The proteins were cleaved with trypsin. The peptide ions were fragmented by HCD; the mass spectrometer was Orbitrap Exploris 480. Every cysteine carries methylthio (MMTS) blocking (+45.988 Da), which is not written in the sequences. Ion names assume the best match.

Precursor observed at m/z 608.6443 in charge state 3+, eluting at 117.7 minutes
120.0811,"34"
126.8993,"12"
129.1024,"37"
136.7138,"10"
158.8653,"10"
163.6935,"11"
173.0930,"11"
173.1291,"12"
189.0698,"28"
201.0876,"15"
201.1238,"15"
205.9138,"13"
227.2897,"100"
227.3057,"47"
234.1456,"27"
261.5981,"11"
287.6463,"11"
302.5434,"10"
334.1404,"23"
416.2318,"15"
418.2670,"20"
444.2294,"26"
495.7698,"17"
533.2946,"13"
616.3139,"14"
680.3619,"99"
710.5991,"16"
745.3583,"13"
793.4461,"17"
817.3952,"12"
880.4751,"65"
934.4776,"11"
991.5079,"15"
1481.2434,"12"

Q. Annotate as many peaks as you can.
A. {"imm F": 120.0811, "y1-H2O": 129.1024, "internal TA": 173.0930, "b2": 189.0698, "internal AE": 201.0876, "y4-NH3++": 201.1238, "y2": 234.1456, "internal FDA": 334.1404, "a5": 416.2318, "y4": 418.2670, "b5": 444.2294, "y9-H2O++": 495.7698, "y5": 533.2946, "b7": 616.3139, "y6": 680.3619, "b8": 745.3583, "y7": 793.4461, "y8": 880.4751, "y9-NH3": 991.5079}

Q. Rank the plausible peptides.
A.
#1 MGVGVTAEAQSIFDALSK, 99%